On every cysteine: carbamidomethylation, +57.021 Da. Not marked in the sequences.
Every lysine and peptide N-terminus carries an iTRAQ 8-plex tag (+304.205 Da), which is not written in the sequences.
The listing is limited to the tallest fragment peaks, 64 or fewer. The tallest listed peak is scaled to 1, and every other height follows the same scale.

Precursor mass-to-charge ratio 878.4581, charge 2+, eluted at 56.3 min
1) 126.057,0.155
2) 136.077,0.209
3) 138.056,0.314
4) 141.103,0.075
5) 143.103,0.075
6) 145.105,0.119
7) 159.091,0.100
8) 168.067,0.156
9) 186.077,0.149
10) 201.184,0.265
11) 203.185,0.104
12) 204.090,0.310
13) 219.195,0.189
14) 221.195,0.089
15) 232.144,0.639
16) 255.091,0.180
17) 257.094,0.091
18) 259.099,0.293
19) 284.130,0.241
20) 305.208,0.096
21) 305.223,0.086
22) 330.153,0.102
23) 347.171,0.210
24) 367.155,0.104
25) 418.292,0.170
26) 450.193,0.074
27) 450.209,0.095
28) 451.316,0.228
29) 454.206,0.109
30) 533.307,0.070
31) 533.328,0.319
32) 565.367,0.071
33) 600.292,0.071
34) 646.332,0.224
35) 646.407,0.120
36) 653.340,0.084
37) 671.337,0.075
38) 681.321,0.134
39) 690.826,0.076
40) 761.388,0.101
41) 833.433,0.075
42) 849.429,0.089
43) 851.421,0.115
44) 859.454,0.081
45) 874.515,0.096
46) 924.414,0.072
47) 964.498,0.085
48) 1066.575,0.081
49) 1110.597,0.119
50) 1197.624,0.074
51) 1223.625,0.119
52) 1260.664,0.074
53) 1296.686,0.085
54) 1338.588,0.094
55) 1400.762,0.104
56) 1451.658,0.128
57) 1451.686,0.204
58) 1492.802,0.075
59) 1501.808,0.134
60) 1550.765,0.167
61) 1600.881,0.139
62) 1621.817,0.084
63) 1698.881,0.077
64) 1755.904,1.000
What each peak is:
y_2 +GR	232.144
y_3 +N(+0.98)	347.171
y_5 +WI	646.332
y_7 +YD	924.414
y_10 +DLW	1338.588
b_1 +I	418.292
b_2 +D	533.328
b_3 +L	646.407
b_6 +WYD	1110.597
y_7-NH3++	454.206
prec	1755.904
imm. Y	136.077
imm. W	159.091
Likeliest peptide: IDLWYDWIN(+0.98)GR
Match confidence: 99%
Modified residues: deamidation on N9
Monoisotopic mass: 1754.8935 Da
Error: +4.7 ppm
Observed mass: 1754.902 Da
Order not fixed by the main ion series: Y5-D6, W7-I8, G10-R11

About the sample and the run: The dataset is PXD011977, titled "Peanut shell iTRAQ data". The sample material stems from Arachis hypogaea. Experimental condition: run type: fraction series; material: shell; extract: high-pH reversed-phase peptide fraction; itraq channels: mixed treatment conditions. Digested with trypsin. Data were collected on TripleTOF 5600.